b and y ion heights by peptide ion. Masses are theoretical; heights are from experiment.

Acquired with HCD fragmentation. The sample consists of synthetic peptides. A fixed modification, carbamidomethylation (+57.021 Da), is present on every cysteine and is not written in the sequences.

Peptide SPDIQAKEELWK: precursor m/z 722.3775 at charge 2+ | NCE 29
pk 300.1190 100 "b3"
pk 1031.5520 78 "y8"
pk 903.4935 74 "y7"
pk 678.8615 69 "y11 2+"
pk 572.8217 53 "y9 2+"
pk 333.1921 52 "y2"
pk 1111.5630 52 "b10"
pk 630.3351 43 "y10 2+"
pk 147.1128 39 "y1"
pk 704.3614 38 "y5"
pk 413.2031 34 "b4"
pk 1259.6631 32 "y10"
pk 541.2617 30 "b5"
pk 832.4564 29 "y6"
pk 1144.6361 27 "y9"
pk 612.2988 24 "b6"
pk 998.4789 24 "b9"
pk 446.2762 18 "y3"
pk 1297.6423 18 "b11"
pk 185.0921 17 "b2"
pk 575.3188 16 "y4"
pk 869.4363 12 "b8"
pk 649.3248 9 "b11 2+"
pk 516.2797 8 "y8 2+"
pk 556.2852 7 "b10 2+"
pk 740.3937 7 "b7"

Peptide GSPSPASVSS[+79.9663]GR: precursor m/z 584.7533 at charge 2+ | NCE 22
pk 512.7266 100 "y10 2+"
pk 840.3611 29 "y8"
pk 420.6842 16 "y8 2+"
pk 329.1456 12 "b4"
pk 927.3931 5 "y9"
pk 486.1708 4 "y4"
pk 556.2426 4 "y11 2+"
pk 672.2712 4 "y6"
pk 1024.4459 4 "y10"
pk 145.0608 2 "b2"
pk 497.2354 2 "b6"
pk 683.3359 2 "b8"
pk 175.1190 1 "y1"
pk 232.1404 1 "y2"
pk 399.1388 1 "y3"
pk 743.3083 1 "y7"

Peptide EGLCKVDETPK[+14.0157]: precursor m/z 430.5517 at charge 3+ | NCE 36
pk 258.1812 100 "y2"
pk 603.2985 55 "y5"
pk 702.3668 51 "y6"
pk 488.2715 32 "y4"
pk 359.2289 30 "y3"
pk 161.1284 25 "y1"
pk 495.7499 19 "y8 2+"
pk 415.7346 12 "y7 2+"
pk 830.4618 10 "y7"
pk 187.0713 3 "b2"
pk 990.4924 3 "y8"
pk 129.5943 1 "y2 2+"

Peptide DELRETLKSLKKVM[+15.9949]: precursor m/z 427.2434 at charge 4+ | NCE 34
pk 487.9656 100 "y12 3+"
pk 721.4277 24 "y6"
pk 450.2709 21 "y11 3+"
pk 393.2166 19 "y3"
pk 530.9797 19 "y13 3+"
pk 361.2175 18 "y6 2+"
pk 166.0532 17 "y1"
pk 245.0768 17 "b2"
pk 521.3116 17 "y4"
pk 425.2650 14 "y7 2+"
pk 634.3956 10 "y5"
pk 481.8070 8 "y8 2+"
pk 265.1216 5 "y2"
pk 532.3308 5 "y9 2+"
pk 317.7014 4 "y5 2+"
pk 596.8521 3 "y10 2+"
pk 257.6346 2 "b4 2+"
pk 536.7853 2 "b9 2+"
pk 849.5226 2 "y7"
pk 321.5404 1 "y8 3+"
pk 355.2230 1 "y9 3+"

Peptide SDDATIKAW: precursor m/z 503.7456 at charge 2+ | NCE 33
pk 318.0932 100 "b3"
pk 203.0663 99 "b2"
pk 404.2292 88 "y3"
pk 618.3610 46 "y5"
pk 517.3133 39 "y4"
pk 205.0972 33 "y1"
pk 804.4250 28 "y7"
pk 689.3981 22 "y6"
pk 276.1343 19 "y2"
pk 802.3941 12 "b8"
pk 389.1303 11 "b4"
pk 490.1780 8 "b5"
pk 919.4520 4 "y8"
pk 309.6841 2 "y5 2+"

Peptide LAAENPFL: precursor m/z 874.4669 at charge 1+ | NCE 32
pk 376.2231 100 "y3"
pk 279.1703 30 "y2"
pk 185.1284 22 "b2"
pk 490.2660 21 "y4"
pk 499.2511 17 "b5"
pk 256.1656 15 "b3"
pk 385.2082 14 "b4"
pk 596.3038 7 "b6"
pk 743.3723 5 "b7"

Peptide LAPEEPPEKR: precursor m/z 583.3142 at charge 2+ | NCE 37
pk 626.3621 100 "y5"
pk 491.2536 46 "y8 2+"
pk 755.4046 29 "y6"
pk 884.4472 25 "y7"
pk 981.5000 19 "y8"
pk 303.2139 17 "y2"
pk 313.6847 12 "y5 2+"
pk 529.3093 11 "y4"
pk 175.1190 10 "y1"
pk 185.1284 6 "b2"
pk 526.7722 3 "y9 2+"
pk 442.7273 2 "y7 2+"

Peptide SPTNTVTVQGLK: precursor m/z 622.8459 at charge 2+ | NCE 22
pk 645.3930 100 "y6"
pk 579.3299 80 "y11 2+"
pk 744.4614 73 "y7"
pk 845.5091 50 "y8"
pk 959.5520 40 "y9"
pk 1060.5997 40 "y10"
pk 530.8035 37 "y10 2+"
pk 185.0921 33 "b2"
pk 501.2303 33 "b5"
pk 600.2988 33 "b6"
pk 317.2183 27 "y3"
pk 400.1827 27 "b4"
pk 445.2769 23 "y4"
pk 147.1128 20 "y1"
pk 286.1397 17 "b3"
pk 544.3453 17 "y5"
pk 1098.5790 10 "b11"
pk 701.3464 7 "b7"
pk 800.4149 7 "b8"
pk 928.4734 7 "b9"
pk 985.4949 7 "b10"
pk 260.1969 3 "y2"

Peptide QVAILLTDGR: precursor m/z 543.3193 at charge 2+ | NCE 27
pk 674.3832 100 "y6"
pk 858.5043 89 "y8"
pk 561.2991 65 "y5"
pk 448.2150 34 "y4"
pk 228.1343 28 "b2"
pk 232.1404 26 "y2"
pk 787.4672 25 "y7"
pk 299.1714 20 "b3"
pk 394.2372 10 "y7 2+"
pk 412.2554 9 "b4"
pk 347.1674 7 "y3"
pk 525.3395 4 "b5"
pk 957.5728 4 "y9"
pk 175.1190 2 "y1"
pk 337.6952 2 "y6 2+"
pk 638.4236 1 "b6"

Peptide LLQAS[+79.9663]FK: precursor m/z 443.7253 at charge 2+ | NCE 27
pk 227.1754 100 "b2"
pk 773.3593 69 "y6"
pk 147.1128 42 "y1"
pk 660.2753 38 "y5"
pk 294.1812 26 "y2"
pk 387.1833 23 "y6 2+"
pk 532.2167 20 "y4"
pk 355.2340 12 "b3"
pk 461.1796 11 "y3"
pk 330.6413 10 "y5 2+"
pk 426.2711 3 "b4"